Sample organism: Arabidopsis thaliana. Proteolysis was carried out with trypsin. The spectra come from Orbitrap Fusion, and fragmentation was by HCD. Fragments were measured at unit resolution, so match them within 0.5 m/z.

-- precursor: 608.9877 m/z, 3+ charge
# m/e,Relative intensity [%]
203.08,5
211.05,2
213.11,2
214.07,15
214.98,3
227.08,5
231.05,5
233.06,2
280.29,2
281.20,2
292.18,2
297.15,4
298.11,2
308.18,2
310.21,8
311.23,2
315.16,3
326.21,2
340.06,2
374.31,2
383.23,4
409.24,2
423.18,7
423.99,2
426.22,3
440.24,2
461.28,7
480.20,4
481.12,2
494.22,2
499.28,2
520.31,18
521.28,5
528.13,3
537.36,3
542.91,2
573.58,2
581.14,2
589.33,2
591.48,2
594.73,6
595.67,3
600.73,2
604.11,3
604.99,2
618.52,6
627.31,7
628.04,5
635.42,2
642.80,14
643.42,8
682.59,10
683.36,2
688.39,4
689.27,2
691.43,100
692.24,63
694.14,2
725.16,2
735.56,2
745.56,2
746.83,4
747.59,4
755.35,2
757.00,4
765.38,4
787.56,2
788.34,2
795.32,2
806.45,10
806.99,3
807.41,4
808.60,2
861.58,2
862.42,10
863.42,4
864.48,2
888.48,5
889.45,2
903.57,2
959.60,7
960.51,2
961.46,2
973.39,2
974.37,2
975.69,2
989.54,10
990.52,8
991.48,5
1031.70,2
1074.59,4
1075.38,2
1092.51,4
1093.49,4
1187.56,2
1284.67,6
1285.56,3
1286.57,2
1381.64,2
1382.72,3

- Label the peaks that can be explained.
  {"y2 +YK": 310.21, "y3 +L": 423.18, "y4 +P": 520.31, "y7 +PRD": 888.48, "y8 +A": 959.60, "y9 +D": 1074.59, "y11 +PI": 1284.67, "y11++": 642.80, "y12 +P": 1381.64, "y12++": 691.43, "y14++ +TE": 806.45, "b2 +NV": 214.07, "b3 +T": 315.16, "y12-H2O++": 682.59, "b3-H2O": 297.15, "b4-H2O": 426.22, "y3 M+1": 423.99, "y4 M+1": 521.28, "y7 M+1": 889.45, "y8 M+1": 960.51, "y11 M+1": 1285.56}

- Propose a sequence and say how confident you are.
  NVTEPPIDAPRDPLYK (99%)

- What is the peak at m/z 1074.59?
  The ion y9 accounts for m/z 1074.59: the last 9 residues (DAPRDPLYK), charge 1+.